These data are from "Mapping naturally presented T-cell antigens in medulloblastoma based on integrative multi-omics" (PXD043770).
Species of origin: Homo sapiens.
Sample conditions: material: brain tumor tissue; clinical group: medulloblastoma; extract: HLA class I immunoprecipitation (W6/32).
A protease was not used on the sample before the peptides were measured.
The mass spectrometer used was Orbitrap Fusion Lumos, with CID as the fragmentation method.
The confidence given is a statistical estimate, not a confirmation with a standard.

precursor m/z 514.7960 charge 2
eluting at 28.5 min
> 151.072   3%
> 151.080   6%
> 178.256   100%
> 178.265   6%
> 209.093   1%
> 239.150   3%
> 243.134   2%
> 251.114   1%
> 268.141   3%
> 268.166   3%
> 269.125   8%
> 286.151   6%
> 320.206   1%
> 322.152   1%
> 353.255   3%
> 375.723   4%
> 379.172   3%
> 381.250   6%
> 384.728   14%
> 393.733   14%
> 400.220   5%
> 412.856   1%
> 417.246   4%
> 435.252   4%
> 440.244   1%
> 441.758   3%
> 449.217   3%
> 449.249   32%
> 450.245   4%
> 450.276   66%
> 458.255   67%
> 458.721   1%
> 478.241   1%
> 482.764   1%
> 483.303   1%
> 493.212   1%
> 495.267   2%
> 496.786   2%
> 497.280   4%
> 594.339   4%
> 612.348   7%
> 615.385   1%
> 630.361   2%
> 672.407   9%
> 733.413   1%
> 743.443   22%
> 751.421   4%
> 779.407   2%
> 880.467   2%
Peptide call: ERAGVVREL
Probability: 0.99
Mods: none; Calculated mass: 1027.5774 Da; Precursor mass error: +0.0 ppm; Intensity explained: 44%; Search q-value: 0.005; Protein: RNA polymerase II subunit A C-terminal domain phosphatase (CTDP1, Q9Y5B0)
Peaks accounted for: y3 = 417.25; y5 = 615.39; y6 = 672.41; y7 = 743.44; y8(2+) = 450.28; b2 = 286.15; b6 = 612.35; b7(2+) = 384.73; b8(2+) = 449.25; y2-H2O = 243.13; y3-NH3 = 400.22; y8-NH3(2+) = 441.76; b2-H2O = 268.14; b2-NH3 = 269.13; b5-H2O = 495.27; b6-H2O = 594.34; b7-NH3 = 751.42; b7-H2O(2+) = 375.72; b8-NH3 = 880.47; b8-H2O(2+) = 440.24